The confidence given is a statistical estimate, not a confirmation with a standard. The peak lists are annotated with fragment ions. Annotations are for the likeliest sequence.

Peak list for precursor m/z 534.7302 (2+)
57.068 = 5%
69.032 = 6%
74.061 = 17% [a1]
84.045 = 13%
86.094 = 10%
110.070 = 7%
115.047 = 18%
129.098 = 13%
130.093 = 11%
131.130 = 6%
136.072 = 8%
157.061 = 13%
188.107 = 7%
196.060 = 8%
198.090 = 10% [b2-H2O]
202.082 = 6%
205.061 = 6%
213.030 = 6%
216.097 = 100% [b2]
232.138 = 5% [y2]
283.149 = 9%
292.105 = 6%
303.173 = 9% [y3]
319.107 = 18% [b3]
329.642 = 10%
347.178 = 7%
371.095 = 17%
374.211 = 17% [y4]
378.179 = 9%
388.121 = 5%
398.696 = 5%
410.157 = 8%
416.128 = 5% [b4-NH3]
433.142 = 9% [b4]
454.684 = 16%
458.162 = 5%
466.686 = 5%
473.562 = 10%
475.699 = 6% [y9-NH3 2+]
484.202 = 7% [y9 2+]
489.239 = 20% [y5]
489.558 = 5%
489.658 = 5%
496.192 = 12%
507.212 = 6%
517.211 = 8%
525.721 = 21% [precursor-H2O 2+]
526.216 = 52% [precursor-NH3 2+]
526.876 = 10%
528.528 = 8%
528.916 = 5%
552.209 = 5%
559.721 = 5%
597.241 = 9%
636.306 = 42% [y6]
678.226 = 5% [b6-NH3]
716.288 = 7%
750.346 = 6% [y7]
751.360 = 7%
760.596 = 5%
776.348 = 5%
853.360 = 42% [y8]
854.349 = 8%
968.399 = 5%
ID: TNCNFDAAGR [99%]
PTMs: none
Mass error: +0.4 ppm
Bond coverage: 8 of 9
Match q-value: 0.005
Order taken from the database: G9-R10

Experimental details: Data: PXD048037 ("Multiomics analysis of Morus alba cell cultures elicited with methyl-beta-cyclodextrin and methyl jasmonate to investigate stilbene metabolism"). The biological material was derived from Morus alba. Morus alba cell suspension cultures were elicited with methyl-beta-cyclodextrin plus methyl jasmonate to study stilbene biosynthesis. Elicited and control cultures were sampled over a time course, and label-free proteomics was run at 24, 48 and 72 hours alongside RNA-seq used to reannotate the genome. Recorded for this sample: material: suspension culture cells; extract: total protein, phenol extraction, tryptic digest. Enzymatic digestion was performed using trypsin. Precursors were fragmented using CID; instrument: 6550 iFunnel Q-TOF LC/MS.